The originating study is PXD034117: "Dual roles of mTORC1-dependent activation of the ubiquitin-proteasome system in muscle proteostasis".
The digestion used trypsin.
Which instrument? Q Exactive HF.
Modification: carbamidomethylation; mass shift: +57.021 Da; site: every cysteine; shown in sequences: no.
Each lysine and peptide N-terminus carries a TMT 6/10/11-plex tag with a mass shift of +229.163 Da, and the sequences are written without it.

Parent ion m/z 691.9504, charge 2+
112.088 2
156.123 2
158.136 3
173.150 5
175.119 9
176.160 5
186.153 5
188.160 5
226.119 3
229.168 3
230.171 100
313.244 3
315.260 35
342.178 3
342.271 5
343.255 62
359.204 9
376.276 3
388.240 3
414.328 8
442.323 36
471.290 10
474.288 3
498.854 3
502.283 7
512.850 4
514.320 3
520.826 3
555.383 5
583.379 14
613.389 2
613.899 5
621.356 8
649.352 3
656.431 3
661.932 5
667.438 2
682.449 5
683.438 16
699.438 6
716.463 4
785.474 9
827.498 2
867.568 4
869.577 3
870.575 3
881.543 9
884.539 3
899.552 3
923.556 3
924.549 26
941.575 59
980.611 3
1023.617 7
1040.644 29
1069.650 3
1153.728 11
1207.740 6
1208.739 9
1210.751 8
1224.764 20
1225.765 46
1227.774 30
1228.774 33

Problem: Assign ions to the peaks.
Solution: 175.12 = y1 +R, 359.20 = y3 +PS, 716.46 = y4 +K, 941.58 = y6 +PQ, 471.29 = y6(2+), 1040.64 = y7 +V, 520.83 = y7(2+), 343.26 = b1 +I, 442.32 = b2 +V, 667.44 = b4 +PQ, 512.85 = b5(2+) +K, 342.18 = y3-NH3, 699.44 = y4-NH3, 827.50 = y5-NH3, 923.56 = y6-H2O, 924.55 = y6-NH3, 1023.62 = y7-NH3, 315.26 = a1, 414.33 = a2, 683.44 = precursor-NH3(2+), 226.12 = internal-PQ, 583.38 = internal-PQK, 682.45 = internal-VPQK, 112.09 = immonium R-NH3, 230.17 = tag ion

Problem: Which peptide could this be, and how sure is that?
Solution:
1. IVPQKPSR [0.95]